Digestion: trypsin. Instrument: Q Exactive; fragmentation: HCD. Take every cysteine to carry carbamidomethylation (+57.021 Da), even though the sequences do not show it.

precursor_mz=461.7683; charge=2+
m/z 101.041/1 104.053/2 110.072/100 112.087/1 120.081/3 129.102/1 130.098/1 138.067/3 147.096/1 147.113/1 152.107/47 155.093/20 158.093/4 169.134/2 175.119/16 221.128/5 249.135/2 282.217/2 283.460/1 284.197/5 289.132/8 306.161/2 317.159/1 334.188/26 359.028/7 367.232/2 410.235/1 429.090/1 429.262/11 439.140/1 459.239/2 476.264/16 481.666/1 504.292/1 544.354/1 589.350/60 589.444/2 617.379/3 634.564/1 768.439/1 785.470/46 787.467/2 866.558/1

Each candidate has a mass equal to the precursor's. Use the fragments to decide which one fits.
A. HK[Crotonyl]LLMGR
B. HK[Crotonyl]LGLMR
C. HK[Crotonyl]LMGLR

Candidate B.

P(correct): 99%
Marked peaks: [(110.07, "imm H"), (589.35, "y5"), (785.47, "y6"), (334.19, "b2"), (476.26, "y4"), (175.12, "y1"), (429.26, "b3-H2O"), (289.13, "y2-NH3"), (284.20, "int(LGL)"), (158.09, "y1-NH3"), (617.38, "b5"), (459.24, "y4-NH3"), (104.05, "imm M"), (367.23, "int(K[Crotonyl]LG)"), (306.16, "y2"), (317.16, "b2-NH3"), (768.44, "y6-NH3"), (504.29, "b4"), (112.09, "imm R-NH3")]